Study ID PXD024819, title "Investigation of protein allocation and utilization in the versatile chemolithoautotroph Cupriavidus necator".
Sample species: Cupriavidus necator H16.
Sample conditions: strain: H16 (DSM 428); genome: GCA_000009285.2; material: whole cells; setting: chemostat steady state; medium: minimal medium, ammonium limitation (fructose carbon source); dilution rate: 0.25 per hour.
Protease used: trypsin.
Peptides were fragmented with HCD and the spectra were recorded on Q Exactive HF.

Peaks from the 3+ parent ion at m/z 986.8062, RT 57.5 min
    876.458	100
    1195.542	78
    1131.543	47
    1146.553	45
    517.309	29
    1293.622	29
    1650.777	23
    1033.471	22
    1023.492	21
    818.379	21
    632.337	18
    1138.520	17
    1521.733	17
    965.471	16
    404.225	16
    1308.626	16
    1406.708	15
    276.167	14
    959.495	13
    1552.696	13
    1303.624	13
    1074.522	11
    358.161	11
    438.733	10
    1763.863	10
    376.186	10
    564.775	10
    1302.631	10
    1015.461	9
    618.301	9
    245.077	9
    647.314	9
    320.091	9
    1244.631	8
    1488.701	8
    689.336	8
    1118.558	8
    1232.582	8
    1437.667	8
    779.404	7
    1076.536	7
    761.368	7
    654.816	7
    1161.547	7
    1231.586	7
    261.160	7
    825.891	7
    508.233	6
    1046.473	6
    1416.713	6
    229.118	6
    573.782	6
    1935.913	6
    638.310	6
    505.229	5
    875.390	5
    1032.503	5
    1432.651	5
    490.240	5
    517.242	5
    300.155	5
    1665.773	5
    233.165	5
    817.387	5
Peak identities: {"y2": 276.167, "y3": 404.225, "y4": 517.309, "y5": 632.337, "y6": 779.404, "y7": 876.458, "y7++": 438.733, "y8": 1023.492, "y9": 1138.520, "y10": 1195.542, "y11": 1308.626, "y11++": 654.816, "y12": 1437.667, "y13": 1552.696, "y14": 1665.773, "b4": 490.240, "b5": 618.301, "b6": 689.336, "b7": 818.379, "b10": 1033.471, "b10++": 517.242, "b11": 1146.553, "b11++": 573.782, "b12": 1293.622, "b12++": 647.314, "b13": 1406.708, "b14": 1521.733, "b14++": 761.368, "b15": 1650.777, "b15++": 825.891, "b16": 1763.863, "b18": 1935.913, "y8-CH4SO": 959.495, "y9-CH4SO": 1074.522, "y10-CH4SO": 1131.543, "y11-CH4SO": 1244.631, "y13-CH4SO": 1488.701, "b10-H2O": 1015.461, "b10-H2O++": 508.233, "b11-H2O++": 564.775, "b12-H2O++": 638.310, "a11": 1118.558, "precursor-CH4SO+++": 965.471, "int(LD)": 229.118, "int(LF-CO)": 233.165, "int(DE)": 245.077, "int(LF)": 261.160, "int(EIG)": 300.155, "int(GDM[Oxidation])": 320.091, "int(LDE)": 358.161, "int(FLD)": 376.186, "int(FLDE)": 505.229}
Proposed peptide: GRFEQAEGGTLFLDEIGDM[Oxidation]PFDLQTR (very strong)
Chemical formula: C129H196N34O44S | Explained intensity: 90% | Bond coverage: 19 of 25 | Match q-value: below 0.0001 | Protein match: DNA-binding transcriptional regulator NtrC (ntrC, Q0K993) | Location: 222-247 | Measured neutral mass: 2957.397 Da